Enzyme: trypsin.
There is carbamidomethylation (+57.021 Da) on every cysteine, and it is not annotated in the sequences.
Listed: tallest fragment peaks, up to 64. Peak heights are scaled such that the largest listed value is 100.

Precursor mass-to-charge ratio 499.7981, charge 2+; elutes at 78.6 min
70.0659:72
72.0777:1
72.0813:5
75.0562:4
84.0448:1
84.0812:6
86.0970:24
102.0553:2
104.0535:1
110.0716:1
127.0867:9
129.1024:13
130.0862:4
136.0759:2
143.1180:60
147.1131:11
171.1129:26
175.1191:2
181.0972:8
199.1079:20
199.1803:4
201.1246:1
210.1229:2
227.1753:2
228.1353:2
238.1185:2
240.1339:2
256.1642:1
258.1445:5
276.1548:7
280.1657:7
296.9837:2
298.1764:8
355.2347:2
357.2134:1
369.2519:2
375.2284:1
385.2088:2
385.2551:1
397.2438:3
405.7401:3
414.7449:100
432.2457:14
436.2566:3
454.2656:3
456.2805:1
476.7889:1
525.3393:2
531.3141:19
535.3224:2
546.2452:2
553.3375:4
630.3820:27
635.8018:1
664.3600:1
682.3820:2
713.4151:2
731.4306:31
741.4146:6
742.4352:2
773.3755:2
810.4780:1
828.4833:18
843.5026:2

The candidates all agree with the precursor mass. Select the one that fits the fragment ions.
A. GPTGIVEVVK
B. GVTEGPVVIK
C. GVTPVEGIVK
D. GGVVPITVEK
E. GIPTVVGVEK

Candidate E. b and y ions matched in the spectrum: 1 for A, 2 for B, 3 for C, 3 for D and 10 for E.

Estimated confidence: firm
Labelled peaks:
* 147.1131 = y1+
* 276.1548 = y2+
* 375.2284 = y3+
* 432.2457 = y4+
* 531.3141 = y5+
* 630.3820 = y6+
* 731.4306 = y7+
* 828.4833 = y8+
* 414.7449 = y8++
* 171.1129 = b2+
* 129.1024 = y1-H2O+
* 130.0862 = y1-NH3+
* 258.1445 = y2-H2O+
* 357.2134 = y3-H2O+
* 713.4151 = y7-H2O+
* 810.4780 = y8-H2O+
* 405.7401 = y8-H2O++
* 143.1180 = a2+
* 181.0972 = PT-H2O internal
* 199.1079 = PT internal
* 201.1246 = TV internal
* 256.1642 = VVG internal
* 280.1657 = PTV-H2O internal
* 298.1764 = PTV internal
* 355.2347 = VVGV internal
* 385.2088 = VGVE internal
* 397.2438 = PTVV internal
* 454.2656 = PTVVG internal
* 553.3375 = PTVVGV internal
* 70.0659 = immonium P
* 72.0813 = immonium V
* 84.0448 = immonium E-H2O
* 84.0812 = immonium K-NH3
* 86.0970 = immonium L/I
* 102.0553 = immonium E